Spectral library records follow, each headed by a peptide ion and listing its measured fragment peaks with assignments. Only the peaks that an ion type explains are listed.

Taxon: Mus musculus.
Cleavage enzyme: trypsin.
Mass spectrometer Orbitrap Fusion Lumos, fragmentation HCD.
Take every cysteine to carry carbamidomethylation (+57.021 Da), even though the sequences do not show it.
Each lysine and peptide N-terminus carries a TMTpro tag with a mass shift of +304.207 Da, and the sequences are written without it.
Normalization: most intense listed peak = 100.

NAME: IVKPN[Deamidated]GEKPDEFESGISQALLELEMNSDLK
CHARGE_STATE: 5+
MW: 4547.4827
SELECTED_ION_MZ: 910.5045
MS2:
120.081 (29.4) = immonium F
213.087 (8.2) = internal PN[Deamidated]
215.139 (7.4) = internal LE-CO
216.097 (7.6) = internal SQ
243.134 (18.2) = internal LE
245.076 (11.0) = internal DE
277.118 (8.7) = internal EF
305.214 (15.2) = whole tag
418.298 (7.9) = b1
451.320 (100.0) = y1
475.338 (15.6) = b3++
564.404 (34.7) = y2
581.377 (48.4) = b5++
594.042 (35.8) = b8+++
664.736 (7.0) = b10+++
679.430 (19.8) = y3
707.750 (11.0) = b11+++
756.773 (9.8) = b12+++
766.464 (20.5) = y4
799.787 (21.8) = b13+++
828.797 (13.2) = b14+++
847.804 (59.1) = b15+++
863.477 (12.3) = y5-NH3
880.505 (24.0) = y5
885.499 (29.7) = b16+++
890.561 (7.7) = b8++
914.510 (19.0) = b17+++
957.196 (22.9) = b18+++
980.875 (68.8) = b19+++
1011.545 (12.9) = y6
1018.569 (16.8) = b20+++
1140.586 (7.0) = y7
END
Conf.: 95%

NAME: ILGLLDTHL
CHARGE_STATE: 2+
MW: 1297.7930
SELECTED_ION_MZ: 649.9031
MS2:
110.071 (100.0) = immonium H
269.161 (85.6) = y2
305.214 (62.8) = whole tag
370.208 (23.6) = y3
418.298 (52.9) = b1
531.381 (32.6) = b2
588.403 (56.4) = b3
701.486 (72.4) = b4
929.596 (75.4) = b6
1030.643 (24.2) = b7
END
Conf.: 99%

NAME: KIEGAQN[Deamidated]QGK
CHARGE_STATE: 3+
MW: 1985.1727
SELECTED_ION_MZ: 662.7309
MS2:
305.214 (67.0) = whole tag
369.262 (23.8) = b1++
451.320 (100.0) = y1
490.325 (38.1) = b3++
508.341 (55.8) = y2
518.836 (16.1) = b4++
554.354 (22.2) = b5++
618.383 (17.4) = b6++
619.373 (21.1) = y3-NH3
636.399 (40.8) = y3
657.057 (28.0) = prec-NH3+++
675.896 (50.1) = b7++
737.516 (24.9) = b1
751.425 (30.1) = y4
1007.544 (34.9) = y7
1249.672 (19.4) = y9
END
Conf.: 99%

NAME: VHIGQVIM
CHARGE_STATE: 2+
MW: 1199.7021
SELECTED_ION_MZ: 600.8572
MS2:
110.071 (11.9) = immonium H
150.058 (2.0) = y1
185.165 (3.5) = internal VI-CO
186.087 (6.3) = internal GQ
200.139 (1.7) = internal QV-CO
213.160 (1.6) = internal VI
228.134 (1.4) = internal QV
263.142 (3.6) = y2
285.155 (3.8) = internal GQV
299.171 (6.4) = internal IGQ
305.214 (5.0) = whole tag
356.227 (31.5) = b4++
376.288 (4.4) = a1
398.240 (1.3) = internal IGQV
404.282 (20.9) = b1
420.256 (100.0) = b5++
469.790 (18.1) = b6++
513.346 (6.2) = a2
541.341 (49.2) = b2
626.430 (3.0) = a3
654.425 (7.3) = b3
711.446 (12.0) = b4
839.504 (5.7) = b5
END
Conf.: 99%

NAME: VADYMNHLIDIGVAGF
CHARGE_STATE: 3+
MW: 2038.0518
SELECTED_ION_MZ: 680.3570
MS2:
110.071 (38.5) = immonium H
120.081 (47.5) = immonium F
136.076 (4.0) = immonium Y
157.097 (2.7) = internal GV
166.086 (75.7) = y1
171.113 (1.8) = internal IG
205.097 (1.8) = y2-H2O
223.108 (47.3) = y2
223.155 (1.9) = internal HL-CO
228.134 (2.2) = internal GVA
251.150 (3.2) = internal HL
252.109 (2.2) = internal NH
286.140 (2.0) = internal DIG
294.145 (8.5) = y3
305.215 (2.0) = whole tag
365.194 (2.2) = internal NHL
376.288 (2.0) = a1
404.283 (8.2) = b1
475.320 (3.4) = b2
479.262 (4.3) = internal HLID
559.275 (4.2) = b7-H2O++
559.768 (8.4) = b7-NH3++
568.280 (100.0) = b7++
590.347 (25.0) = b3
615.817 (2.5) = b8-H2O++
616.311 (5.4) = b8-NH3++
624.822 (54.0) = b8++
672.854 (2.4) = b9-NH3++
729.872 (3.8) = b10-H2O++
730.366 (10.3) = b10-NH3++
738.877 (89.1) = b10++
753.410 (18.7) = b4
795.419 (5.8) = b11++
814.925 (2.3) = b12-H2O++
815.421 (3.1) = b12-NH3++
823.930 (25.1) = b12++
884.450 (17.9) = b5
970.498 (4.3) = a6
998.493 (68.5) = b6
1135.552 (3.8) = b7
END
Conf.: 99%